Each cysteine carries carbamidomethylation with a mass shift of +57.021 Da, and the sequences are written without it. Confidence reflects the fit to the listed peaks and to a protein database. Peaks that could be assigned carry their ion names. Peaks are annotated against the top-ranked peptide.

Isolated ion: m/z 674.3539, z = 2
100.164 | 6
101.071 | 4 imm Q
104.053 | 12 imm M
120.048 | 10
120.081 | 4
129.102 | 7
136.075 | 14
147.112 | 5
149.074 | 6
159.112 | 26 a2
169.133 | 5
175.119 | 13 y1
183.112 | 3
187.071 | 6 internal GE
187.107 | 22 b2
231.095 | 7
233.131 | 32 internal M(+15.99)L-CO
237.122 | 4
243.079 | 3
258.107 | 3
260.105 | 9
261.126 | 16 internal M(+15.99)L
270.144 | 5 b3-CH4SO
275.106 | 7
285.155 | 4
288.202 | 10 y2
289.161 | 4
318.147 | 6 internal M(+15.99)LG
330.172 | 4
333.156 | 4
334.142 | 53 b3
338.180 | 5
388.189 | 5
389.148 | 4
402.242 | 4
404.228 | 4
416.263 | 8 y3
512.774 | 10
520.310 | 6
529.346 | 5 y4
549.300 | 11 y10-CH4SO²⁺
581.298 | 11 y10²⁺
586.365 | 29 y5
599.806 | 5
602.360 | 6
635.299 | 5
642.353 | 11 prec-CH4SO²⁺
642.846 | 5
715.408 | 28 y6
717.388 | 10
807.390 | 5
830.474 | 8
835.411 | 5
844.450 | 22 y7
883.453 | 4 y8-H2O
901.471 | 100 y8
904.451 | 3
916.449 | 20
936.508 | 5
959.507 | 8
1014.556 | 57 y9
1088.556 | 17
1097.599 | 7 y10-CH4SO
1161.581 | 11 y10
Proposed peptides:
  SVM(+15.99)LGEEGLQLR (0.99)
Modified residues: oxidation on M3 | Calculated mass: 1346.6864 Da | Matched intensity: 67% | Bond coverage: 10 of 11 | Precursor neutral mass: 1346.693 Da

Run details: The sample analysed here came from Marchantia polymorpha. The peptides result from digestion with trypsin. Acquisition details: instrument Q Exactive Plus, fragmentation HCD.